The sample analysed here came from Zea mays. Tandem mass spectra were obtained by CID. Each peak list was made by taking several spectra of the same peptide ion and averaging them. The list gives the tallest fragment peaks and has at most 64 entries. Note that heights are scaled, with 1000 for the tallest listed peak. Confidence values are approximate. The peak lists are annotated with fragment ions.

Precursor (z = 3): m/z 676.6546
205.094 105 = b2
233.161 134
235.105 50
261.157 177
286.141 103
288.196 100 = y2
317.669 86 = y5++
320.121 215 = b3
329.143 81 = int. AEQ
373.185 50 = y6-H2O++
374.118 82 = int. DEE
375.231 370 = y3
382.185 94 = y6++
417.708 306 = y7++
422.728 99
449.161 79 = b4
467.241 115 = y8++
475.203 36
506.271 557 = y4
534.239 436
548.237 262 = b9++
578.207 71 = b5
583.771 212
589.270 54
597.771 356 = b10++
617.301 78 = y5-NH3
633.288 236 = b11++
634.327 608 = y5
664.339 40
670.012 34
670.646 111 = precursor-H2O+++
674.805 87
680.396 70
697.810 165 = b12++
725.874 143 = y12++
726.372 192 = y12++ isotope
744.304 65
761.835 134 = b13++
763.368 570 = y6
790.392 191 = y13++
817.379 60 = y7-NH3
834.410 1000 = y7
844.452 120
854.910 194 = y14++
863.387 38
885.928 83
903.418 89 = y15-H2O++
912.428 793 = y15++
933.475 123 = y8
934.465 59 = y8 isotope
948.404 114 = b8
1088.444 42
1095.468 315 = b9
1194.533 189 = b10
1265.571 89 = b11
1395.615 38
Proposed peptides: {"GFDEEVRDFVAEQMSLR": 0.99}
Chemical formula: C87H134N24O30S; Calculated monoisotopic mass: 2026.9418 Da; Matched intensity: 81%; Cleavages seen: 12 of 16